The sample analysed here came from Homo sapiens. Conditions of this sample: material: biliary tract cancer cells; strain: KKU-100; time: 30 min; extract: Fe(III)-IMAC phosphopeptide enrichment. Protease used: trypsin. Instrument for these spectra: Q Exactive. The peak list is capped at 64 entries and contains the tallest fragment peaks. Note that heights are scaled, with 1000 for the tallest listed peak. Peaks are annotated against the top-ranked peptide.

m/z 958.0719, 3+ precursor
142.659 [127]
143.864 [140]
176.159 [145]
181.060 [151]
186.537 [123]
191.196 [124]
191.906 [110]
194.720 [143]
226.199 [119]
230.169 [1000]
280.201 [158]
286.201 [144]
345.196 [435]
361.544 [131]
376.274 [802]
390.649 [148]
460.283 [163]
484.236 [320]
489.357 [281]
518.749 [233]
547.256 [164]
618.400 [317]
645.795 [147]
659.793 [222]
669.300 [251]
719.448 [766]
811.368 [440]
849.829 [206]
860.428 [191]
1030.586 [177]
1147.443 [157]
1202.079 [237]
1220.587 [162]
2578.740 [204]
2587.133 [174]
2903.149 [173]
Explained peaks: 376.274 y1, 489.357 y2, 618.400 y3, 719.448 y4, 345.196 b1, 811.368 b5, 484.236 b6++, 1030.586 y7-H3PO4, 518.749 b7-H3PO4++, 547.256 b8-H3PO4++, 230.169 intact tag
Call: (tmt)-DTYSDRS(ph)GSSS(ph)PDS(ph)EITELK(tmt)
Posterior probability: 0.60
Not ruled out: (tmt)-DTYSDRS(ph)GSS(ph)SPDS(ph)EITELK(tmt), probability 0.15; (tmt)-DTYSDRS(ph)GS(ph)SSPDS(ph)EITELK(tmt), probability 0.10; another sequence or form, probability 0.15
Protein's organism: Homo sapiens